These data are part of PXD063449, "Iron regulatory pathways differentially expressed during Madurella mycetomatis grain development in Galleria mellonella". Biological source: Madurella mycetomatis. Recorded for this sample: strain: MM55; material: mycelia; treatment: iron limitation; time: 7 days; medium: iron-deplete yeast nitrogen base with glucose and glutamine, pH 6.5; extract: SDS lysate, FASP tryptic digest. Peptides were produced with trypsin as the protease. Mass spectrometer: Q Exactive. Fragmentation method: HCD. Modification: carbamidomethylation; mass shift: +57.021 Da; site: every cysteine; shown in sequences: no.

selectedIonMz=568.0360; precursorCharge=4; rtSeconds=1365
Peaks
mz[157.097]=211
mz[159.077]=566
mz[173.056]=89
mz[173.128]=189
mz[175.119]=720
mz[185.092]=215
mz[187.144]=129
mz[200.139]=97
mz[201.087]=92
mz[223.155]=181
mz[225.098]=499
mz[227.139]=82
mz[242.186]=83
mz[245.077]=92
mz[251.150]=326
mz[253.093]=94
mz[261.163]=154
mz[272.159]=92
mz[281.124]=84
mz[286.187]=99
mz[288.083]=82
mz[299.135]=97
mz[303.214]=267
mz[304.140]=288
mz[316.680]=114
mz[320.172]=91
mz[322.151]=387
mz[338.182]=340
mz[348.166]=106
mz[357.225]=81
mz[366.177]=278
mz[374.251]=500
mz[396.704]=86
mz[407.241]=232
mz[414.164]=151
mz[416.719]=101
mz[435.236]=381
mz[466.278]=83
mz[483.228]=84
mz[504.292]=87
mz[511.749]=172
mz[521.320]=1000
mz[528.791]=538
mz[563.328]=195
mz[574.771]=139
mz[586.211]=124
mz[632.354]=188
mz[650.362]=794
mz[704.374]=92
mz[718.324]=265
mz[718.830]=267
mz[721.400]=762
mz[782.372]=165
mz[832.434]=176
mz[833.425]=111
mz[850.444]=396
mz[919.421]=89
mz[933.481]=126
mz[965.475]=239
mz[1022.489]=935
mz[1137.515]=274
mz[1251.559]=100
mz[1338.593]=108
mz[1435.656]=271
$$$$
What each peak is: 157.097 = PS-CO internal; 159.077 = b2; 173.056 = N[Deamidated]G internal; 175.119 = y1; 185.092 = PS internal; 200.139 = AK internal; 201.087 = EA internal; 223.155 = HL-CO internal; 225.098 = SH internal; 242.186 = LK internal; 245.077 = DE internal; 251.150 = HL internal; 261.163 = y4²⁺; 272.159 = b3; 281.124 = PSN-H2O internal; 286.187 = y2-NH3; 288.083 = N[Deamidated]GD internal; 299.135 = PSN internal; 303.214 = y2; 304.140 = PSH-H2O internal; 316.680 = y5-H2O²⁺; 320.172 = SHL-H2O internal; 322.151 = PSH internal; 338.182 = SHL internal; 357.225 = y3-NH3; 374.251 = y3; 414.164 = PSNN[Deamidated] internal; 416.719 = y7-H2O²⁺; 435.236 = LPSH internal; 466.278 = b9²⁺; 504.292 = y4-NH3; 511.749 = y9²⁺; 521.320 = y4; 563.328 = PSHLK internal; 586.211 = PSNN[Deamidated]GD internal; 632.354 = y5-H2O; 650.362 = y5; 704.374 = y6-NH3; 718.324 = y13²⁺; 718.830 = y13²⁺ iso1; 721.400 = y6; 782.372 = y14²⁺; 832.434 = y7-H2O; 833.425 = y7-NH3; 850.444 = y7; 965.475 = y8; 1022.489 = y9; 1137.515 = y10; 1251.559 = y11; 1338.593 = y12; 1435.656 = y13
What it could be:
- SALPSHLKPSNN[Deamidated]GDEAEFAKR (prob. 98%)
Modifications: deamidation on N12
Molecular formula: C97H153N29O34
Error: +0.6 ppm
Backbone bonds with an ion: 16 of 20
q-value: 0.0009
Taxon: Madurella mycetomatis
Order taken from the database: S1-A2, P4-L7